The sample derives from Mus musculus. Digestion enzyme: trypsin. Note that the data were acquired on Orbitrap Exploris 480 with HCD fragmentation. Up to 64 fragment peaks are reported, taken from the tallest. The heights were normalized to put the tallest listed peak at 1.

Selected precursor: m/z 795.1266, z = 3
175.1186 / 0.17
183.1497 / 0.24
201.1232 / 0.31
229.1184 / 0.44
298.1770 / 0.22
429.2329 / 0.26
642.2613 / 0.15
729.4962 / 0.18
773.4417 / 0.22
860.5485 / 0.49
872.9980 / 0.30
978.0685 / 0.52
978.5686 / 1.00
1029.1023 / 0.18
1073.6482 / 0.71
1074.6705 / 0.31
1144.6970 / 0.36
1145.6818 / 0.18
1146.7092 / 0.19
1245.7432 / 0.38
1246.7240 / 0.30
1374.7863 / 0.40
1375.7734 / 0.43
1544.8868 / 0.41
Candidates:
  LDVTPLSLGIETAGGVMTVLIKR, probability 99%
PTMs: none | Molecular formula: C106H187N27O32S | Theoretical neutral mass: 2382.3556 Da | Matched intensity: 74% | Cleavages seen: 11 of 22 | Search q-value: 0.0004 | Observed mass: 2382.358 Da | Cleavage: one end was not made by the enzyme | Residues the ladder does not order: L1-D2, V3-T4, P5-L6, S7-L8, G9-I10, G14-V16, T18-K22
Peaks accounted for:
175.12 → y1
729.50 → y6
860.55 → y7
1073.65 → y10
1144.70 → y11
1245.74 → y12
1374.79 → y13
1544.89 → y15
873.00 → y17++
978.07 → y19++
229.12 → b2
429.23 → b4
201.12 → a2
298.18 → internal-VTP
978.57 → y19++ isotope